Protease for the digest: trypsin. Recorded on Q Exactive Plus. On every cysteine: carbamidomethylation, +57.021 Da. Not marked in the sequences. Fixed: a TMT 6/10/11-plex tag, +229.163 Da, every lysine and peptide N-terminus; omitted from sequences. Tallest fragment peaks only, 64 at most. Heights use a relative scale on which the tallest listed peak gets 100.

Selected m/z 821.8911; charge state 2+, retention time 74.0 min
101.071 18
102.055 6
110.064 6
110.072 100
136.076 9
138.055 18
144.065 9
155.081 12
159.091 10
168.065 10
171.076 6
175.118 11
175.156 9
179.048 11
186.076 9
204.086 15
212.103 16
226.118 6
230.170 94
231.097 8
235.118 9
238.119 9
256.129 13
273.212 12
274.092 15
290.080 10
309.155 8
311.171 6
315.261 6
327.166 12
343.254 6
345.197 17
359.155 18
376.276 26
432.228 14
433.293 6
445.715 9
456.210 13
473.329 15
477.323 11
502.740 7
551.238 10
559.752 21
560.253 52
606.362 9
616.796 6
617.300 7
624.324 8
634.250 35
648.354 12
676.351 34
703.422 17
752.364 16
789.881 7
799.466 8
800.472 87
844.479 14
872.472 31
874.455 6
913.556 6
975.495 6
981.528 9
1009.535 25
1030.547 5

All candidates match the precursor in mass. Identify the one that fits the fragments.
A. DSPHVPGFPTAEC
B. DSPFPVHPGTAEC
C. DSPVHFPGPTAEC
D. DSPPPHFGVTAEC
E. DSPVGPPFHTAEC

B fits best. Per candidate, the matched b and y ions number 3 for A, 7 for B, 5 for C, 3 for D and 3 for E.

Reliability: high, 99%
Fragment matches:
102.055  imm(E)
110.072  imm(H)
179.048  y1
230.170  tag ion
238.119  internal PGT-H2O
256.129  internal PGT
290.080  y2-H2O
327.166  internal PGTA
345.197  b1
359.155  internal GTAE
432.228  b2
456.210  internal PGTAE
634.250  y6
648.354  a4
676.351  b4
844.479  a6
872.472  b6
1009.535  b7